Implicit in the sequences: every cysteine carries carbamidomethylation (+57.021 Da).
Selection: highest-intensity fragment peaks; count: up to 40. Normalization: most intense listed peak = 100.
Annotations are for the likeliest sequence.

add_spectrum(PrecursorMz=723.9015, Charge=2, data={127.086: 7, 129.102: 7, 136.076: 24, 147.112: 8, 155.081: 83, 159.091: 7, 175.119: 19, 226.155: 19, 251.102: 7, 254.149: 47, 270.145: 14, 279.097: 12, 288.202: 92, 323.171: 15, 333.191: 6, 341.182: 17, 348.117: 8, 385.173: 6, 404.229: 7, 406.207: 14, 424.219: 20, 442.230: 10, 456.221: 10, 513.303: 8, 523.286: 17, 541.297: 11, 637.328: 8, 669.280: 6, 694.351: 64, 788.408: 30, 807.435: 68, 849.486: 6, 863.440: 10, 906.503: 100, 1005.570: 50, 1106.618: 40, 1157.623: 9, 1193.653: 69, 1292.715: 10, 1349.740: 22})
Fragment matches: 127.086 -> a2+, 136.076 -> Imm-Y, 155.081 -> b2+, 175.119 -> y1+, 226.155 -> a3+, 251.102 -> int YD-CO, 254.149 -> b3+, 279.097 -> int YD, 288.202 -> y2+, 323.171 -> b4-H2O+, 341.182 -> b4+, 424.219 -> b5-H2O+, 442.230 -> b5+, 513.303 -> a6+, 523.286 -> b6-H2O+, 541.297 -> b6+, 637.328 -> y5+, 694.351 -> y6+, 807.435 -> y7+, 906.503 -> y8+, 1005.570 -> y9+, 1106.618 -> y10+, 1193.653 -> y11+, 1292.715 -> y12+, 1349.740 -> y13+
Peptide: PGVSTVVLGAYDLR
ID confidence: confident, 99%
Calculated mass: 1445.7878 Da | Precursor mass error: +0.4 ppm | Share of listed intensity explained: 85% | Bond coverage: 11 of 13 | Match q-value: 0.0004 | From protein: Azurocidin (AZU1, P20160) | Precursor neutral mass: 1445.788 Da

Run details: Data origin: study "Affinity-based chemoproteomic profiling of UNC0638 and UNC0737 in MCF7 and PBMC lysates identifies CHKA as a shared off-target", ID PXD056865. Organism(s): Homo sapiens. Affinity-based chemoproteomics was used to find protein targets of the G9a/GLP inhibitor UNC0638 and its inactive control UNC0737. A biotinylated UNC0638 analogue on streptavidin beads enriched binders from MCF7 or PBMC lysates pre-incubated with DMSO, UNC0638 or UNC0737 as competitors. Recorded for this sample: strain: peripheral blood mononuclear cells; material: whole cell lysate; extract: affinity pull-down on immobilised UNC0965 (biotinylated UNC0638). Digestion: trypsin. MS instrument: Q Exactive. Fragment peaks have been charge-reduced to 1+ wherever their charge could be determined.